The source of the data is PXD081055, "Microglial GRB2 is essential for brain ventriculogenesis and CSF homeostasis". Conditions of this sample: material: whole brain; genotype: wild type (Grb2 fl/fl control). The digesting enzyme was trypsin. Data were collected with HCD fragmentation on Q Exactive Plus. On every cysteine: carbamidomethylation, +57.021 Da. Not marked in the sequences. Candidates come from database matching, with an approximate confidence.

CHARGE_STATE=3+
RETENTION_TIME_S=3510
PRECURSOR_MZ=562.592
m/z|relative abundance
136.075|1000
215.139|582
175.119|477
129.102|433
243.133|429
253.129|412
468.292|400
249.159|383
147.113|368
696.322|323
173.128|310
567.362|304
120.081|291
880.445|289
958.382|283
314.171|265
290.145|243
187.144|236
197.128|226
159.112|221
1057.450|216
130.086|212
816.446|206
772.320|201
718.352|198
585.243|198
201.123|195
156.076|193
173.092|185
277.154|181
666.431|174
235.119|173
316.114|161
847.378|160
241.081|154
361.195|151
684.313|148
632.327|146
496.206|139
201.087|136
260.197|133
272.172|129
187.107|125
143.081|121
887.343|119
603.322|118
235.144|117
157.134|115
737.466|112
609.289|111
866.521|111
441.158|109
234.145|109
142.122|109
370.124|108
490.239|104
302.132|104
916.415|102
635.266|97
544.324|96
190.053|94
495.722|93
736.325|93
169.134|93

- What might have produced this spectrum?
  LTAEDVVADHTEDDR
Match confidence: almost certain, 99%

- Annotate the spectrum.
  215.139 (b2), 175.119 (y1), 958.382 (y8), 290.145 (y2), 187.144 (a2), 197.128 (b2-H2O), 1057.450 (y9), 772.320 (y6), 316.114 (int. AED), 887.343 (y7), 302.132 (int. TAE), 635.266 (y5)
Another precursor seems to contribute: LEAISIM(ox)DSK, 2+, precursor 561.79. Ions: 147.113 (y1), 234.145 (y2), 243.133 (b2), 314.171 (b3), 496.206 (y4), 609.289 (y5), 696.322 (y6), 880.445 (y8)